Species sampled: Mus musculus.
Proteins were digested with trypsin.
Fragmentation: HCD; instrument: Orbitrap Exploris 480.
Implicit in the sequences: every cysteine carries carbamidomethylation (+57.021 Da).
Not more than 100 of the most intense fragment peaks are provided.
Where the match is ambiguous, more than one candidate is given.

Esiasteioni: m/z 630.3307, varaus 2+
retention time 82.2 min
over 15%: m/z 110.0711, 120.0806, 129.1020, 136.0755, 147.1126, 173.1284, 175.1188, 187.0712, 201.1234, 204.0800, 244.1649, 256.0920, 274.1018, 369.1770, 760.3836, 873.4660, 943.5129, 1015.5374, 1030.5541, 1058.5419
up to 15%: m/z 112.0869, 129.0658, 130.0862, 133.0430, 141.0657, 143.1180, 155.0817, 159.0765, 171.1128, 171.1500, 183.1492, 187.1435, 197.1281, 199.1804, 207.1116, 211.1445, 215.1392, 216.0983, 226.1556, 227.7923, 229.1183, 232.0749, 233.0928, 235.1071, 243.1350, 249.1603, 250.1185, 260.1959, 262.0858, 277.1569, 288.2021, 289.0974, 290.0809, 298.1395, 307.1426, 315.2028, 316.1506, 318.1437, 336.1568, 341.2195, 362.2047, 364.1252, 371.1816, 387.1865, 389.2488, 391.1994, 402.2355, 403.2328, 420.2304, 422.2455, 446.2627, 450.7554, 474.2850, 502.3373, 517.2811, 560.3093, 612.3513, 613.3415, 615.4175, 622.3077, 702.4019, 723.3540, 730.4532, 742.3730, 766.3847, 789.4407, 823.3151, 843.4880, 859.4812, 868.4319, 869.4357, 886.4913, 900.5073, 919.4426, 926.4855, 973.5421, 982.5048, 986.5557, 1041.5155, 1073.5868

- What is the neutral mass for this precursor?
  The calculation (m/z − 1.00728) × 2 returns 1258.647 Da.

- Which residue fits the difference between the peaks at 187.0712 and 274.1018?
  Here the gap is 87.0306, a match for serine (S) with its residue mass of 87.0320.

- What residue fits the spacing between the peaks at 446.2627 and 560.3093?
  The spacing of 114.0466 matches asparagine (N), whose residue mass is 114.0429.

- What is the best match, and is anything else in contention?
  DASLIEANGELK
Conf.: 90%

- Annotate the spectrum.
  129.10 is y_1-H2O, 760.38 is y_7, 873.47 is y_8, 256.09 is b_3-H2O, 147.11 is y_1, 274.10 is b_3, 187.07 is b_2, 369.18 is b_4-H2O, 159.08 is a_2, 260.20 is y_2, 130.09 is y_1-NH3, 613.34 is y_6-H2O, 446.26 is y_4, 560.31 is y_5, 387.19 is b_4, 742.37 is y_7-H2O, 986.56 is y_9, 1073.59 is y_10
Probable second peptide in the scan: CAGNEDIITLR (2+), giving 175.12 is y_1, 232.07 is b_2, 288.20 is y_2, 289.10 is b_3, 389.25 is y_3, 502.34 is y_4, 615.42 is y_5, 1030.55 is y_9